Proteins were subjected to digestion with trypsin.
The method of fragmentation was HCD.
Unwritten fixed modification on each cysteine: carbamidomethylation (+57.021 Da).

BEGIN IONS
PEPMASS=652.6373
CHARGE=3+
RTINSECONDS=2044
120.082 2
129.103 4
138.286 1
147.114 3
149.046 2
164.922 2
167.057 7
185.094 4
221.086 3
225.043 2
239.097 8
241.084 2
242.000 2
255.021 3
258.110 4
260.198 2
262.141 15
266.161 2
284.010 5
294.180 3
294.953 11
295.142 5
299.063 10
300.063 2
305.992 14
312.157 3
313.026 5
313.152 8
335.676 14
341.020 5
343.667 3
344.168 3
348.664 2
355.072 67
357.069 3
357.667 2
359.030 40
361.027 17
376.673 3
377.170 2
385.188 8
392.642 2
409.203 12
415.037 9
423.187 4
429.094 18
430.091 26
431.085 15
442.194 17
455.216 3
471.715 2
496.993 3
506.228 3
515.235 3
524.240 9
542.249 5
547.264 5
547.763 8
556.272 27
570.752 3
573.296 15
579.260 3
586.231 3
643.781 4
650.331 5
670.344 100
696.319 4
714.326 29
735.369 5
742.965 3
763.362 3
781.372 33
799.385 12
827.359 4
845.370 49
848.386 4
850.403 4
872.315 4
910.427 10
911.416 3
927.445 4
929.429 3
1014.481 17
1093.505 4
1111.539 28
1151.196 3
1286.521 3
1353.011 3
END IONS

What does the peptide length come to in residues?
Residues: 17.

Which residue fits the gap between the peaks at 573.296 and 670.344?
Spacing 97.048 -> proline (P), residue mass 97.053.

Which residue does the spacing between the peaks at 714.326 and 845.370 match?
Difference 131.044, in line with methionine (M) (residue mass 131.040).

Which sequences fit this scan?
KHM(ox)DSVMPSQEPPVDDK (very strong, 99%)

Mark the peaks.
670.34 (y6), 845.37 (b7), 781.37 (y7-H2O), 714.33 (b6), 1111.54 (y10), 556.27 (y10(2+)), 1014.48 (y9), 442.19 (int(PSQE)), 573.30 (y5), 262.14 (y2), 335.68 (y6(2+)), 799.39 (y7), 910.43 (y8-NH3), 524.24 (int(PPVDD)), 547.76 (y10-NH3(2+)), 313.15 (int(PSQ)), 295.14 (int(PSQ-H2O)), 547.26 (y10-H2O(2+)), 650.33 (b6-CH4SO), 827.36 (b7-H2O), 643.78 (b11(2+)), 927.45 (y8), 258.11 (int(QE)), 1093.51 (y10-H2O), 423.19 (b7(2+)), 129.10 (y1-H2O), 185.09 (int(PS)), 696.32 (b6-H2O), 570.75 (b10-NH3(2+)), 506.23 (b9-H2O(2+)), 763.36 (y14-H2O(2+)), 294.18 (int(PPV)), 579.26 (b10(2+)), 147.11 (y1), 312.16 (int(PVD)), 515.24 (b9(2+)), 455.22 (y8-H2O(2+)), 471.72 (b8(2+)), 377.17 (y3), 357.67 (b6(2+)), 266.16 (b2), 348.66 (b6-H2O(2+))

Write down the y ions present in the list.
y1, y2, y3, y5, y6, y7, y8, y9 and y10.

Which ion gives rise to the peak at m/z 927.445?
That's y8 at m/z 927.445, in other words the last 8 residues (QEPPVDDK), charge 1+.